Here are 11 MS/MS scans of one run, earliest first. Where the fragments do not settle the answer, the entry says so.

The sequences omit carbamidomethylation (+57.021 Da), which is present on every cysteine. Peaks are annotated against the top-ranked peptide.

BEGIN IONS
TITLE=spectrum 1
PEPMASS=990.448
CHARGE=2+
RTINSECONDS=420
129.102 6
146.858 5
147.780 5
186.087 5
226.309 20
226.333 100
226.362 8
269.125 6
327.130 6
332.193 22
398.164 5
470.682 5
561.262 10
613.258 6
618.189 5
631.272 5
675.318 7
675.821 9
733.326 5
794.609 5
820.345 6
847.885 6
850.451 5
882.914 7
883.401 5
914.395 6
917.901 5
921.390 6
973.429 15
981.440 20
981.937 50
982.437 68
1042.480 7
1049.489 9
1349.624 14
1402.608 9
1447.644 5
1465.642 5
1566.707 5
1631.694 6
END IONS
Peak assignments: 332.193 y3, 561.262 y5, 820.345 y8, 921.390 y9, 1049.489 y10, 1349.624 y13, 675.318 y13²⁺, 882.914 y18²⁺, 631.272 b7, 129.102 y1-H2O, 1447.644 y14-NH3, 917.901 y19-NH3²⁺, 269.125 b3-H2O, 327.130 b4-NH3, 398.164 b5-NH3, 613.258 b7-H2O, 914.395 b10-NH3, 1042.480 b11-NH3, 1402.608 b15-NH3, 1631.694 b17-NH3, 981.440 precursor-H2O²⁺, 981.937 precursor-NH3²⁺, 186.087 GQ internal, 675.821 y13²⁺ iso1, 982.437 precursor-NH3²⁺ iso1
Top hit: QSAGATN[Deamidated]GKDKTSGDNDGQK (prob. 0.90)
Calculated mass: 1978.8828 Da; Intensity explained: 60%; Measured neutral mass: 1978.881 Da

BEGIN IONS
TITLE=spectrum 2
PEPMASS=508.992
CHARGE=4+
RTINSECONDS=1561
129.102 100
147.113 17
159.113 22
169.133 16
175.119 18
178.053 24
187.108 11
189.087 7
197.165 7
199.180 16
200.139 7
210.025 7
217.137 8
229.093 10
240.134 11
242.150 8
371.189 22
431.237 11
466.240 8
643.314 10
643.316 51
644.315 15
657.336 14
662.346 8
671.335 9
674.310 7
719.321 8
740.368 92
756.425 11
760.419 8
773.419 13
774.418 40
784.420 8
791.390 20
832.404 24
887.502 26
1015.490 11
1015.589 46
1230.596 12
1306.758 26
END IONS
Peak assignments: 147.113 y1, 1230.596 y13, 129.102 y1-H2O, 200.139 y2-H2O, 671.335 y14-NH3²⁺, 217.137 a2
Top hit: LMGEDEKPAAKEN[Deamidated]SEGAGAK (prob. 0.45)
Measured neutral mass: 2031.939 Da

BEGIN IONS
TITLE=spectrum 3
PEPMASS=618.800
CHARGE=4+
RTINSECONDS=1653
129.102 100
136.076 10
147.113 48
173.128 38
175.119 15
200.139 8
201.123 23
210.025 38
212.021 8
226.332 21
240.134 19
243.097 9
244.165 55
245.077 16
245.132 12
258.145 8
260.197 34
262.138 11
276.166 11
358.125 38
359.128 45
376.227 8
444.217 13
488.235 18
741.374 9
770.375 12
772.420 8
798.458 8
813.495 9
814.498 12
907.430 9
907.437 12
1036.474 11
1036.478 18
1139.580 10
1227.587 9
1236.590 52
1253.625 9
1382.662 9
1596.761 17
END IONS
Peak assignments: 147.113 y1, 262.138 y2, 488.235 y4, 772.420 y7, 258.145 y7³⁺, 129.102 y1-H2O, 200.139 a2, 1236.590 precursor²⁺
Top hit: QVEKN[Deamidated]DEDQKIEQDGVKPEDK (prob. 0.25); alternatively QVEKNDEDQKIEQDGVKPEDK picked at isotope +1 (prob. 0.10); alternatively QVEKNDEDQ[Deamidated]KIEQDGVKPEDK (prob. 0.05); alternatively QVEKNDEDQKIEQ[Deamidated]DGVKPEDK (prob. 0.05)
Measured neutral mass: 2471.171 Da

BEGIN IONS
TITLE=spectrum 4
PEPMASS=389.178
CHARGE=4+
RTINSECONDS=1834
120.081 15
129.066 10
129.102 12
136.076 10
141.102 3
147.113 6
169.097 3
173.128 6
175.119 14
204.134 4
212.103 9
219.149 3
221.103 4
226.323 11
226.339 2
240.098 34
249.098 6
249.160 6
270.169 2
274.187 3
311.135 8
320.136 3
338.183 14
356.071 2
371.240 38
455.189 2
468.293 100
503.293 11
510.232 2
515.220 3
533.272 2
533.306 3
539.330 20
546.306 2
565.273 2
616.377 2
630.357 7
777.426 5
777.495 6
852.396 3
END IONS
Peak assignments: 175.119 y1, 338.183 y2, 510.232 y4, 852.396 y7, 249.098 b2-NH3, 320.136 b3-NH3, 120.081 imm F, 136.076 imm Y
Top hit: QHAFSMARN[Deamidated]GDYR (prob. 0.70)
Measured neutral mass: 1552.683 Da

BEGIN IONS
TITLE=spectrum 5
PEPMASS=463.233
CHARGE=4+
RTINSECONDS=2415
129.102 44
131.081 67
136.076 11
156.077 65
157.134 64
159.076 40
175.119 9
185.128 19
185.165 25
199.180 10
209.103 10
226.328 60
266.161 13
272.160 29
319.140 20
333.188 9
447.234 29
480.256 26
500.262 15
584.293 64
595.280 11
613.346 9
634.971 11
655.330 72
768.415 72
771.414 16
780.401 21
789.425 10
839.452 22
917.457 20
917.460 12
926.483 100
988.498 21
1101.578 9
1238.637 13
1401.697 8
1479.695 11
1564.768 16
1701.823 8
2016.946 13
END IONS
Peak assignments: -
Top hit: unassigned
Measured neutral mass: 1848.903 Da

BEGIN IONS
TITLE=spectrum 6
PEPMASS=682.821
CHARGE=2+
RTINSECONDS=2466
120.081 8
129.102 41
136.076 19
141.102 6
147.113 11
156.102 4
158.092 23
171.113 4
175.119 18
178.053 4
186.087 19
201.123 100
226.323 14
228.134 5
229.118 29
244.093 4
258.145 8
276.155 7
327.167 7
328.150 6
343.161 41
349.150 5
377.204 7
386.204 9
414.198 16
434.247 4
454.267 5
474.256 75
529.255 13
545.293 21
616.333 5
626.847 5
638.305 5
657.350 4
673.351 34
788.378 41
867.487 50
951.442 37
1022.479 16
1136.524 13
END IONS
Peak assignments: 147.113 y1, 276.155 y2, 377.204 y3, 474.256 y4, 545.293 y5, 616.333 y6, 673.351 y7, 788.378 y8, 951.442 y9, 1022.479 y10, 1136.524 y11, 229.118 b2, 343.161 b3, 414.198 b4, 129.102 y1-H2O, 258.145 y2-H2O, 201.123 a2, 386.204 a4, 158.092 NA-CO internal, 186.087 NA internal, 228.134 IN internal, 244.093 N[Deamidated]GA internal, 328.150 PTE internal, 349.150 NAY internal, 136.076 imm Y
Top hit: DINAYN[Deamidated]GAAPTEK (prob. 0.99)
Calculated mass: 1363.6256 Da; Intensity explained: 79%; Measured neutral mass: 1363.627 Da

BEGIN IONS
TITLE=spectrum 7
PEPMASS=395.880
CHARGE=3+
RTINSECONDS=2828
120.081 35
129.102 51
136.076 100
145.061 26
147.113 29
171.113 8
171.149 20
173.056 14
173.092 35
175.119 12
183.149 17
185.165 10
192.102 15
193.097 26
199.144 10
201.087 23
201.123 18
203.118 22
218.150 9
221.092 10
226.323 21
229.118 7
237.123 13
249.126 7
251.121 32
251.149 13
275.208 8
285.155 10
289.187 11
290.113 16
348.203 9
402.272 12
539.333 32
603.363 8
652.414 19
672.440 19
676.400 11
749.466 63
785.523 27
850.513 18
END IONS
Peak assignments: 147.113 y1, 218.150 y2, 289.187 y3, 402.272 y4, 539.333 y5, 652.414 y6, 749.466 y7, 850.513 y8, 173.056 b2, 129.102 y1-H2O, 201.123 y2-NH3, 145.061 a2, 193.097 GY-CO internal, 221.092 GY internal, 251.149 LH internal, 348.203 PLH internal, 603.363 PLHIAA internal, 136.076 imm Y
Top hit: N[Deamidated]GYTPLHIAAK (prob. 0.95)
Calculated mass: 1184.6190 Da; Intensity explained: 55%; Measured neutral mass: 1184.618 Da

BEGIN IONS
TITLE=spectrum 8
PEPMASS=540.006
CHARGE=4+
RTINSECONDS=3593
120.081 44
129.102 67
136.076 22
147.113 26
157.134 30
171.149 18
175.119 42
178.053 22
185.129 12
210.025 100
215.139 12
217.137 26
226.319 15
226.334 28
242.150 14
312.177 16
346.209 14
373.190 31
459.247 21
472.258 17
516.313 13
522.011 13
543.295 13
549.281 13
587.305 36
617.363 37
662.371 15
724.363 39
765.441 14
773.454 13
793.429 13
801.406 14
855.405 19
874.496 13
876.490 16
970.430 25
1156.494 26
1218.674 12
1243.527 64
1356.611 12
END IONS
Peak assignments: 175.119 y1, 312.177 y2, 459.247 y3, 587.305 y4, 724.363 y5, 855.405 y6, 970.430 y7, 1156.494 y9, 1243.527 y10, 1356.611 y11, 373.190 b3, 472.258 b4, 543.295 b5, 217.137 a2, 242.150 LQ internal, 120.081 imm F
Top hit: MLQVAQELSGEDMHQFHR picked at isotope +1 (prob. 0.99)
Calculated mass: 2154.9939 Da; Intensity explained: 45%; Measured neutral mass: 2155.995 Da (M+1 peak)

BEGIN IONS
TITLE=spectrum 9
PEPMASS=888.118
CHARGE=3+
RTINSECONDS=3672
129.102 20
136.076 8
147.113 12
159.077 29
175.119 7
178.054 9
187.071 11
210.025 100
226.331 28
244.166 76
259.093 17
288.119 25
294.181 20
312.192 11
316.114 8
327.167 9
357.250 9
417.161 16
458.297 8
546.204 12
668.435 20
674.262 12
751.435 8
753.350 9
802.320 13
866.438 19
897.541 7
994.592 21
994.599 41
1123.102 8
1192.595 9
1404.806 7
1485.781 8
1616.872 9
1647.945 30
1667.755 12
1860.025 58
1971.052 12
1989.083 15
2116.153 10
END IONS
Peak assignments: 147.113 y1, 244.166 y2, 357.250 y3, 458.297 y4, 668.435 y6, 897.541 y9, 994.592 y10, 1404.806 y14, 1647.945 y16, 1860.025 y18, 2116.153 y20, 1123.102 y21²⁺, 159.077 b2, 288.119 b3, 417.161 b4, 546.204 b5, 674.262 b6, 802.320 b7, 1667.755 b15, 129.102 y1-H2O, 1971.052 y19-NH3, 187.071 GE internal, 259.093 EE internal, 294.181 TPL-H2O internal, 312.192 TPL internal, 316.114 GEE internal, 327.167 PGAT internal
Top hit: TGEEEQQPDSRPEALPGATPLTLPK picked at isotope +1 (prob. 0.99)
Calculated mass: 2660.3293 Da; Intensity explained: 64%; Measured neutral mass: 2661.332 Da (M+1 peak)

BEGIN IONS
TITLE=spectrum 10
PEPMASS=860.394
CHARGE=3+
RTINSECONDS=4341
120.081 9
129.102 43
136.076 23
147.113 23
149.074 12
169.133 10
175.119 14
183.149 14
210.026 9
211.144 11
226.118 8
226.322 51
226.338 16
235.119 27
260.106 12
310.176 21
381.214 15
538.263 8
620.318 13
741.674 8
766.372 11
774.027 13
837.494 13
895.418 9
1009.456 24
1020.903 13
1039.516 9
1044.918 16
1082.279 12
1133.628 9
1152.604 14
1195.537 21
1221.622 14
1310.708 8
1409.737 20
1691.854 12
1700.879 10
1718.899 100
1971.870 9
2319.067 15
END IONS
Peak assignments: 175.119 y1, 538.263 y4, 766.372 y6, 895.418 y7, 1009.456 y8, 1195.537 y9, 1971.870 y15, 2319.067 y18, 260.106 b2, 120.081 imm F, 136.076 imm Y
Top hit: MQPHLDEFQEKWNEEVEAYR picked at isotope +1 (prob. 0.90)
Calculated mass: 2577.1594 Da; Intensity explained: 22%; Measured neutral mass: 2578.160 Da (M+1 peak)

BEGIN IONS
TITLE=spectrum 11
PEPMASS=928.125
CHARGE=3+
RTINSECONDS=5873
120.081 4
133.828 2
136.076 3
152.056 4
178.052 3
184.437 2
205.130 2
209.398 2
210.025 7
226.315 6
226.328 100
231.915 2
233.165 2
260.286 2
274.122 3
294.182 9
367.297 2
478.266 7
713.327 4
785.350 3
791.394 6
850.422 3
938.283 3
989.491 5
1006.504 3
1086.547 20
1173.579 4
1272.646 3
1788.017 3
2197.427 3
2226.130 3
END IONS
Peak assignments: 294.182 y2, 478.266 y4, 791.394 y7, 989.491 y9, 1086.547 y10, 1173.579 y11, 1272.646 y12, 274.122 b2, 120.081 imm F
Top hit: LCPPVPGQALMDMVVSPPTPSEPSFK picked at isotope +1 (prob. 0.60); alternatively LCPPVPGQ[Deamidated]ALMDMVVSPPTPSEPSFK (prob. 0.30)
Measured neutral mass: 2781.353 Da (M+1 peak)

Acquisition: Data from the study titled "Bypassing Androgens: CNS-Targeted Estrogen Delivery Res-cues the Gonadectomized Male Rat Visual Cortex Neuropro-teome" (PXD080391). The sample is from Rattus norvegicus. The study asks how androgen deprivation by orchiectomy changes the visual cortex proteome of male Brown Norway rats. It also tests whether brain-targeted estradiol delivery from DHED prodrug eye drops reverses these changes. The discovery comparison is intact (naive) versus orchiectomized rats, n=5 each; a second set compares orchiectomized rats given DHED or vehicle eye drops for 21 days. Recorded for this sample: strain: Brown Norway; material: visual cortex. Protease for the digest: trypsin. MS/MS acquired on Orbitrap Exploris 480.